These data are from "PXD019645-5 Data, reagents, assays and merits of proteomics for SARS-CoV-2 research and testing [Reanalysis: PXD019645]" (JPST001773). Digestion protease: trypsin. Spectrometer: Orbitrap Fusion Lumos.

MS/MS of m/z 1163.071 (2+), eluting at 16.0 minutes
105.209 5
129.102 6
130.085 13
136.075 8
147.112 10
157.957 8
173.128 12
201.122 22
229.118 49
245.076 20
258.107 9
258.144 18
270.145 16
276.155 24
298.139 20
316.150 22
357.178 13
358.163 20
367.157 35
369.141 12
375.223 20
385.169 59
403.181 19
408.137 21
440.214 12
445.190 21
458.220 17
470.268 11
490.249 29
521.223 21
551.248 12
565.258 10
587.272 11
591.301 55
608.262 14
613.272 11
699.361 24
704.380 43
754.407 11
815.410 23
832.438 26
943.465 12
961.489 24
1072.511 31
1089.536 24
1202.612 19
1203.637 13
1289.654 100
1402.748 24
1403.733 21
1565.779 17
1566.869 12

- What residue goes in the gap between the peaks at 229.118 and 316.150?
  The spacing of 87.032 matches serine (S), whose residue mass is 87.032.

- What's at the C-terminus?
  Residue: lysine (K).

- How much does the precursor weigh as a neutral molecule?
  Take the m/z, subtract 1.00728, multiply what remains by 2, and you get 2324.127 Da.

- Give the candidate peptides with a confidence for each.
  1) LDSSLDEYLSLQEQLTDVEK (0.99)

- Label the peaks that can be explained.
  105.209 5 unassigned
129.102 6 y1-H2O
130.085 13 y1-NH3
136.075 8 Imm-Y
147.112 10 y1
157.957 8 unassigned
173.128 12 unassigned
201.122 22 a2
229.118 49 b2
245.076 20 int(DE)
258.107 9 int(QE)
258.144 18 y2-H2O
270.145 16 unassigned
276.155 24 y2
298.139 20 b3-H2O
316.150 22 b3
357.178 13 unassigned
358.163 20 unassigned
367.157 35 unassigned
369.141 12 unassigned
375.223 20 y3
385.169 59 b4-H2O
403.181 19 b4
408.137 21 int(DEY)
440.214 12 unassigned
445.190 21 int(SLDE)
458.220 17 int(SLQE)
470.268 11 unassigned
490.249 29 y4
521.223 21 int(LDEY)
551.248 12 unassigned
565.258 10 unassigned
587.272 11 unassigned
591.301 55 y5
608.262 14 unassigned
613.272 11 b6-H2O
699.361 24 unassigned
704.380 43 y6
754.407 11 unassigned
815.410 23 y7-NH3
832.438 26 y7
943.465 12 y8-H2O
961.489 24 y8
1072.511 31 y9-NH3
1089.536 24 y9
1202.612 19 y10
1203.637 13 unassigned
1289.654 100 y11
1402.748 24 y12
1403.733 21 unassigned
1565.779 17 unassigned
1566.869 12 unassigned

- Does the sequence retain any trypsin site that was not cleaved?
  The peptide contains none.

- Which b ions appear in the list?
  b2, b3 and b4.